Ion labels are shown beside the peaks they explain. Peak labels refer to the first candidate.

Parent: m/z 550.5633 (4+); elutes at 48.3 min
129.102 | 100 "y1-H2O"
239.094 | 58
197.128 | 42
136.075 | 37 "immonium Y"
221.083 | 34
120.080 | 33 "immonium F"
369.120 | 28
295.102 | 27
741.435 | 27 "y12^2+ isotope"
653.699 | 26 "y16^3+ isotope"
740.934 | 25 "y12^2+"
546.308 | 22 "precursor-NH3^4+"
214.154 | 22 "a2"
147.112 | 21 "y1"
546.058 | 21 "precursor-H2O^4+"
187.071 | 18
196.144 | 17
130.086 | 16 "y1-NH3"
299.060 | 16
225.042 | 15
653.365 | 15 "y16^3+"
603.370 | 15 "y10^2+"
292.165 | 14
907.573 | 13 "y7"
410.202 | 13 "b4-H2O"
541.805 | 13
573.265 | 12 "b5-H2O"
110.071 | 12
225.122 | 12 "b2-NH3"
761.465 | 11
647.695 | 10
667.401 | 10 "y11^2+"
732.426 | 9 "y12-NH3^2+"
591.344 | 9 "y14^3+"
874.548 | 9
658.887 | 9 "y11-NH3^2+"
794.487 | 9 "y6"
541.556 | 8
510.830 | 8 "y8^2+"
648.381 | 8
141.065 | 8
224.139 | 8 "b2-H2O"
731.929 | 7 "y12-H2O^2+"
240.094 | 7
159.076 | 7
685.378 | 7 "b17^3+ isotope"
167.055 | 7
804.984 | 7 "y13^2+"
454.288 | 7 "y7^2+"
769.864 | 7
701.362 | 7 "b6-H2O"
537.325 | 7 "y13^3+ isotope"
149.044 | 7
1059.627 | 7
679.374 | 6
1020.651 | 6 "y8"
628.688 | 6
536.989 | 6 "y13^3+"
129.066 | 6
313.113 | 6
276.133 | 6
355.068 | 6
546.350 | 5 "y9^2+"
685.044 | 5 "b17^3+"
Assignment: QLGEYKFQNALLVRYTKK
Assignment confidence: confident, 99%
Formula: C102H163N27O27 | Calculated monoisotopic mass: 2198.2212 Da | Error: +1.3 ppm | Intensity explained: 57% | From protein: Albumin (ALB, P02768) | Species: Homo sapiens | Stretches of unproven order: Q1-L2, G3-E4, V13-K17

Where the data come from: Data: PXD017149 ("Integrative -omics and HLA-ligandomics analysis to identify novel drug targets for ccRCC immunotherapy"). This one is from Homo sapiens. Sample details: material: tumor tissue; clinical group: clear cell renal cell carcinoma; extract: HLA class II peptides (Tü39 and L243 immunoprecipitation). No protease digestion was performed before the peptides were measured. Mass spectrometer: LTQ Orbitrap. Fragmentation method: HCD.